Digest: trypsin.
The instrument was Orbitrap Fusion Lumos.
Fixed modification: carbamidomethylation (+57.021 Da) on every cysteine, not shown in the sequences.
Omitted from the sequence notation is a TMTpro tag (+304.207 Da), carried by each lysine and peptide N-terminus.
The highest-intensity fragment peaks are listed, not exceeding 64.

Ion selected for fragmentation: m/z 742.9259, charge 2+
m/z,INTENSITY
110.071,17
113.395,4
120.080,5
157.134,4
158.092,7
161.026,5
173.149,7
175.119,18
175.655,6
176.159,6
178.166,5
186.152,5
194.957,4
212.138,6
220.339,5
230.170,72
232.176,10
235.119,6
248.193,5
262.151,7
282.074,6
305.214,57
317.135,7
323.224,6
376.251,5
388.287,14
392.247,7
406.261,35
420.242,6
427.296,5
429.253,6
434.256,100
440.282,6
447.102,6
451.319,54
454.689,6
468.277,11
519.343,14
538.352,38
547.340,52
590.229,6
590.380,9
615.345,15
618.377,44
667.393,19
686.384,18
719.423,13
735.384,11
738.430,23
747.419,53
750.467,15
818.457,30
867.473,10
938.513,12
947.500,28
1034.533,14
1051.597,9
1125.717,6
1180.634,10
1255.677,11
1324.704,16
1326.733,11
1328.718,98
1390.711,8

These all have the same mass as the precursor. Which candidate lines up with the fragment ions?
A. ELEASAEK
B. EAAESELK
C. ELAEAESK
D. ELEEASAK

Candidate C. Count the b and y ions that match: 8 for A, 4 for B, 14 for C and 6 for D.

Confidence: secure
Peak identities: 305.214 -> cleaved tag | 406.261 -> a1+ | 434.256 -> b1+ | 451.319 -> y1+ | 519.343 -> a2+ | 538.352 -> y2+ | 547.340 -> b2+ | 590.380 -> a3+ | 618.377 -> b3+ | 667.393 -> y3+ | 719.423 -> a4+ | 738.430 -> y4+ | 747.419 -> b4+ | 818.457 -> b5+ | 867.473 -> y5+ | 938.513 -> y6+ | 947.500 -> b6+ | 1034.533 -> b7+ | 1051.597 -> y7+